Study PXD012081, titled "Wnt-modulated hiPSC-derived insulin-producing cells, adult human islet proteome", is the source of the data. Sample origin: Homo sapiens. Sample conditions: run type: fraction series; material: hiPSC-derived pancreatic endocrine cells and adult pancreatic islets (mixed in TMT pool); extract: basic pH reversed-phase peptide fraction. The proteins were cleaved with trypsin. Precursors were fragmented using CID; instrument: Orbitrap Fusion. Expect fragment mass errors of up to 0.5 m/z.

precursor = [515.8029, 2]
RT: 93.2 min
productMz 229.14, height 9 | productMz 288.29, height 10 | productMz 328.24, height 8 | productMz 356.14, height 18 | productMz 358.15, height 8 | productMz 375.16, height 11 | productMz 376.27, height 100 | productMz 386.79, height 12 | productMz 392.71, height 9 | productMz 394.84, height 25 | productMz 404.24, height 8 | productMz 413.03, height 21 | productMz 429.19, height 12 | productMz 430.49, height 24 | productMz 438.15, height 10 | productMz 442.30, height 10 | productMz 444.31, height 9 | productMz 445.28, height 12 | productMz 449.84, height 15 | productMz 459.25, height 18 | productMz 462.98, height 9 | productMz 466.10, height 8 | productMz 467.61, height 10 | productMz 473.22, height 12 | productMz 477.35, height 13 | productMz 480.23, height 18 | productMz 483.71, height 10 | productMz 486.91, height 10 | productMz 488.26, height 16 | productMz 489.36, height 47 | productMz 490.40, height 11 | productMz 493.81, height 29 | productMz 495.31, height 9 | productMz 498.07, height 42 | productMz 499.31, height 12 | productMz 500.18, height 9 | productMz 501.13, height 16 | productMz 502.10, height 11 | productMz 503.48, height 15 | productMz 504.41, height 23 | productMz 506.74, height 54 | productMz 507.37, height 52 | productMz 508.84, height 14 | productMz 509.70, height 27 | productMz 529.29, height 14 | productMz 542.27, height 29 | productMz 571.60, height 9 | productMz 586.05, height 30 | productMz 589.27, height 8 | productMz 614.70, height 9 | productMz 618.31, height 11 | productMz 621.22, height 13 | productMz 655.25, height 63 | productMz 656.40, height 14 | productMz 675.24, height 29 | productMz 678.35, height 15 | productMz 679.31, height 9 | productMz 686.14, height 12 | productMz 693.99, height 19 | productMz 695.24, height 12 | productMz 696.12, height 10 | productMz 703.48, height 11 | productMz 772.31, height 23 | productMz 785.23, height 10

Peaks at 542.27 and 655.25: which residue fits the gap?
That is a gap of 112.98, so it matches leucine or isoleucine (L/I) (residue mass 113.08).

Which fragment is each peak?
| m/z | ion |
|---|---|
| 376.27 | y1 +K(+229.16) |
| 489.36 | y2 +L |
| 618.31 | y3 +E |
| 394.84 | y5++ +LG |
| 356.14 | b3 +(+42.01)-AEL |
| 542.27 | b5 +GE |
| 655.25 | b6 +L |
| 358.15 | y1-H2O |
| 328.24 | a3 |
| 506.74 | precursor-H2O++ |
| 490.40 | y2 isotope |
| 656.40 | b6 isotope |

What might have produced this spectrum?
(+42.01)-AELGELK(+229.16)
Estimated confidence: 99%
Also possible: none in contention